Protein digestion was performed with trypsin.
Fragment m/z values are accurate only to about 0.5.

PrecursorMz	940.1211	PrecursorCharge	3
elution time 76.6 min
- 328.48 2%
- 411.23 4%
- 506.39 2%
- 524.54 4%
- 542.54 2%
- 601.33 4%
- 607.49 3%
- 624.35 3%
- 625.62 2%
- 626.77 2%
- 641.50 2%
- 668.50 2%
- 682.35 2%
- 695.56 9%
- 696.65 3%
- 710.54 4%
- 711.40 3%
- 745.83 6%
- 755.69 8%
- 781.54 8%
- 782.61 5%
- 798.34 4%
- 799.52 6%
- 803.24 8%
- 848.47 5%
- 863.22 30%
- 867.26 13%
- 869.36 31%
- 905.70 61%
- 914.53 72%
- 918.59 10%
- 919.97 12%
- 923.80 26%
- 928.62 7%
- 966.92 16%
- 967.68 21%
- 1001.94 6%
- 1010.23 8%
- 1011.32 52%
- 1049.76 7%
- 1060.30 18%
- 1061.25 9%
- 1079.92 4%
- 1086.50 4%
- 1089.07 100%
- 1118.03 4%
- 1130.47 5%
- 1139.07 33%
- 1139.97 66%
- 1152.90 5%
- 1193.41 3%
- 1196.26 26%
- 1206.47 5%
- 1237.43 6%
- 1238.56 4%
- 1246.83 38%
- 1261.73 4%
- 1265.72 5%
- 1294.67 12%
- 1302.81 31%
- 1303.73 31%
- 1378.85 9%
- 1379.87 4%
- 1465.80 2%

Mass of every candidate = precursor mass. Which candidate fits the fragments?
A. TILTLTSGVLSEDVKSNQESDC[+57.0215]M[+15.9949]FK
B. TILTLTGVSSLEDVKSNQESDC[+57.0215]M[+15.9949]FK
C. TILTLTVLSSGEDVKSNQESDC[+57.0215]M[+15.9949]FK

Result: B, TILTLTGVSSLEDVKSNQESDC[+57.0215]M[+15.9949]FK.

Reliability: 0.99
What each peak is:
| m/z | ion |
|---|---|
| 1139.07 | y20 2+ |
| 1302.81 | y23 2+ |
| 923.80 | y15 2+ |
| 1060.30 | y8 or y18 2+ |
| 966.92 | y16 2+ |
| 867.26 | y14 2+ |
| 695.56 | y11 2+ |
| 1010.23 | y17 2+ |
| 803.24 | y6 |
| 781.54 | b8-H2O |
| 799.52 | b8 |
| 782.61 | b8-H2O 13C |
| 1086.50 | b11 |
| 601.33 | y4 |
| 411.23 | b4-H2O |
| 542.54 | b5 |
| 682.35 | b7-H2O |